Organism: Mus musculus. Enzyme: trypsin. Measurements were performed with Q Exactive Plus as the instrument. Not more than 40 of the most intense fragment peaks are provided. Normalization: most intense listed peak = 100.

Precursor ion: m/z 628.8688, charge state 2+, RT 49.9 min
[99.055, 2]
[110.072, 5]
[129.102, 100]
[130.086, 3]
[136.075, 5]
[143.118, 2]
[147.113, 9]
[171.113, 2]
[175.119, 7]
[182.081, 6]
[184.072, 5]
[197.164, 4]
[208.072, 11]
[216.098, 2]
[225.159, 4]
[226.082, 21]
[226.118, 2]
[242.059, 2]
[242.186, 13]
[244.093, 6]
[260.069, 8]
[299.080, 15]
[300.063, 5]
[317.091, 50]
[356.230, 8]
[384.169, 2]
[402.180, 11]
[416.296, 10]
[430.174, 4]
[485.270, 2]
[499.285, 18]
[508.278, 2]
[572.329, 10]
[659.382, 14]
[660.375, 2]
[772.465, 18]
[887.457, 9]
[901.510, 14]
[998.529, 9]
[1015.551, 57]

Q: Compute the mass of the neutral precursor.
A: First m/z − 1.00728, then × 2: 1255.723 Da.

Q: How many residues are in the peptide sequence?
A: Residues: 10.

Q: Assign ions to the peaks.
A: y1 +K (147.113) | y3 +LR (416.296) | y5 +NE (659.382) | y6 +L (772.465) | y7 +E (901.510) | y8 +N (1015.551) | y8(2+) (508.278) | y9(2+) +K (572.329) | b2 +LK (242.186) | b3 +N (356.230) | b4 +E (485.270) | y1-H2O (129.102) | y1-NH3 (130.086) | y8-NH3 (998.529) | b2-NH3 (225.159)

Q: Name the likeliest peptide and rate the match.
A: LKNELNELRK
Confidence: 0.99
Other candidates: none

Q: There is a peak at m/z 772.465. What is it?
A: That's y6 at m/z 772.465, in other words the last 6 residues (LNELRK), charge 1+.

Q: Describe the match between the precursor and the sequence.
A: The calculated m/z comes out at 628.8697, for an error of -1.4 ppm.

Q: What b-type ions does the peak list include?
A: b2, b3 and b4.

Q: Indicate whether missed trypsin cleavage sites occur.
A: 2 left uncut: after K2 and R9.